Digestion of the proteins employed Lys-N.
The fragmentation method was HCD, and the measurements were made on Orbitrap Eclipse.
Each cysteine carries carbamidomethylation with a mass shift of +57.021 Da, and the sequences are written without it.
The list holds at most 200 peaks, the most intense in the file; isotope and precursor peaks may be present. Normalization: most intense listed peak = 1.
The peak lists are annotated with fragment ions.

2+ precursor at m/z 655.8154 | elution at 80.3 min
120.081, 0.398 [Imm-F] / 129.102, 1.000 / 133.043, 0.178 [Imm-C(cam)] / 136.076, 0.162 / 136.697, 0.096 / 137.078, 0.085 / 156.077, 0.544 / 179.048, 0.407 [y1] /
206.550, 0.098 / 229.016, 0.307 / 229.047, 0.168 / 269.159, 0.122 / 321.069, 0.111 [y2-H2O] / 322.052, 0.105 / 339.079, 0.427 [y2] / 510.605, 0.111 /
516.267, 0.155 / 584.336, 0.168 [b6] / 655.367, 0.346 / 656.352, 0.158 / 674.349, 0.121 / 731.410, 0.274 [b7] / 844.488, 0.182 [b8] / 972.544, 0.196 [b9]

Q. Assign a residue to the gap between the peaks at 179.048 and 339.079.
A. The separation is 160.031, consistent with cysteine (C) with carbamidomethylation at residue mass 160.031.

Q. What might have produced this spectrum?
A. KLGDGLFLQCC - 99%

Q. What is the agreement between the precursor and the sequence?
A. Against the calculated m/z of 655.8152, the error is +0.3 ppm.

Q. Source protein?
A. Isocitrate dehydrogenase [NAD] subunit beta, mitochondrial (IDH3B, O43837), residues 223 to 233 (not unique: other genes encoding it, 1).